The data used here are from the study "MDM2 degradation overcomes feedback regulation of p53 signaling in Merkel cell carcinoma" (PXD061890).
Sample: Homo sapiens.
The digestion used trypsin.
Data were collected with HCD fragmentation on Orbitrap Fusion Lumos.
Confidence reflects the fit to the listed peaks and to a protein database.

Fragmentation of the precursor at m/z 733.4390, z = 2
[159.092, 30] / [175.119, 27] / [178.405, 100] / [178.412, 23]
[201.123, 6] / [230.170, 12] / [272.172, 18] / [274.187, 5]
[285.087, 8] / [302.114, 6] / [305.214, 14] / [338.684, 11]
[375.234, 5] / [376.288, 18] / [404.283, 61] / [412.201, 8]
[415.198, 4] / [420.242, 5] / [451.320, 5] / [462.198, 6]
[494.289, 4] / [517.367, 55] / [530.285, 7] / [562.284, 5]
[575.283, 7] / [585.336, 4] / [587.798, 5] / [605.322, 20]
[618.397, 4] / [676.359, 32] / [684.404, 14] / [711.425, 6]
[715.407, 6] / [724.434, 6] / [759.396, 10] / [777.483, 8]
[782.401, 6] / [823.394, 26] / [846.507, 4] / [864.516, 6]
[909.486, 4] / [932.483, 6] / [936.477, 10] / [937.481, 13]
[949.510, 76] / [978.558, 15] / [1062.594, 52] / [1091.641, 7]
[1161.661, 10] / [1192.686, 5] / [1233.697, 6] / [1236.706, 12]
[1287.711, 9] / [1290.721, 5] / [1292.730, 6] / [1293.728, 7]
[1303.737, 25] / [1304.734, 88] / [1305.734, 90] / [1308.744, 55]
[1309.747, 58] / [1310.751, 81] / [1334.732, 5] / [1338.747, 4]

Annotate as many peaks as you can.
175.119  y1 +R
274.187  y2 +V
375.234  y3 +T
949.510  y8
1062.594  y9 +L
404.283  b1 +(tmtpro)-V
517.367  b2 +L
777.483  b4 +PY
864.516  b5 +S
978.558  b6 +N
1091.641  b7 +I
1192.686  b8 +T
585.336  y5-NH3
932.483  y8-NH3
846.507  b5-H2O
376.288  a1
724.434  precursor-H2O^2
462.198  int PYSN
575.283  int PYSNI
305.214  whole tag

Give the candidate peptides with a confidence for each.
(tmtpro)-VLPYSNITVR, probability 0.99

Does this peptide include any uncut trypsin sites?
None present.